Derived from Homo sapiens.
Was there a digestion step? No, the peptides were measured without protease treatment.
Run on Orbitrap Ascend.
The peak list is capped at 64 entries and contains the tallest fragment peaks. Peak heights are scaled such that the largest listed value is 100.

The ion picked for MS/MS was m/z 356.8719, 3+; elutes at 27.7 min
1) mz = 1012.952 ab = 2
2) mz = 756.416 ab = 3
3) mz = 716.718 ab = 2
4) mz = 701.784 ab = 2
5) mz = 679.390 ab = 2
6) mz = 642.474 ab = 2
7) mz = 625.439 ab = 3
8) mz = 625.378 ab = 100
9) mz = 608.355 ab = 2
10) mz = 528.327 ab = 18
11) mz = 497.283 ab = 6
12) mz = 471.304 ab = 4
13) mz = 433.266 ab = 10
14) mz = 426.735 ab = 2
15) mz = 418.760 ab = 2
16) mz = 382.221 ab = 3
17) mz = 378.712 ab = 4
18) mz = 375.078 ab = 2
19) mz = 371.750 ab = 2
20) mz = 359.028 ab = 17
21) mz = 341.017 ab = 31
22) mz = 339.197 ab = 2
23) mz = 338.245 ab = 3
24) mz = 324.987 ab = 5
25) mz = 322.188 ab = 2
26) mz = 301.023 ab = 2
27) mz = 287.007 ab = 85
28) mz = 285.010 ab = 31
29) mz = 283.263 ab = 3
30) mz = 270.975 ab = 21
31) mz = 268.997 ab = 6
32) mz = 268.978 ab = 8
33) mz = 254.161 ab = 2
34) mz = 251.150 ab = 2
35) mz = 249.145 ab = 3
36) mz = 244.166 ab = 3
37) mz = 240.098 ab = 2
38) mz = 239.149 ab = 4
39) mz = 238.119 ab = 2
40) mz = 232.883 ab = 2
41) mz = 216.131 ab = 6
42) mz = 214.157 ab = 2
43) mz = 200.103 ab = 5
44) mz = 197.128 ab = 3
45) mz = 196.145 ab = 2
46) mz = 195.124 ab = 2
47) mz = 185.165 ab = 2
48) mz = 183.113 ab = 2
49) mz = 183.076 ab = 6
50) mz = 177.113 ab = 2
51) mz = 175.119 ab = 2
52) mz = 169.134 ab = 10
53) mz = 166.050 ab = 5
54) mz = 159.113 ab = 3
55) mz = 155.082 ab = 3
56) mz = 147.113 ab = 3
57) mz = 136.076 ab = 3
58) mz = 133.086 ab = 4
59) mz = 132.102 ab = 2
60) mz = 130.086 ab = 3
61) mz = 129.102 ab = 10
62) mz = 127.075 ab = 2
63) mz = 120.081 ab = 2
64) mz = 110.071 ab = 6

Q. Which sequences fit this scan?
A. AQIMPGARPK (prob. 99%)

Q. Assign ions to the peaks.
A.
* 129.102 = y1-H2O
* 130.086 = y1-NH3
* 147.113 = y1
* 183.076 = b2-NH3
* 200.103 = b2
* 244.166 = y2
* 378.712 = y7^2+
* 382.221 = int(PGAR)
* 471.304 = y4
* 528.327 = y5
* 608.355 = y6-NH3
* 625.378 = y6
* 756.416 = y7

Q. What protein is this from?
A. G-protein coupled receptor-associated sorting protein 1 (GPRASP1, Q5JY77), residues 44 to 53.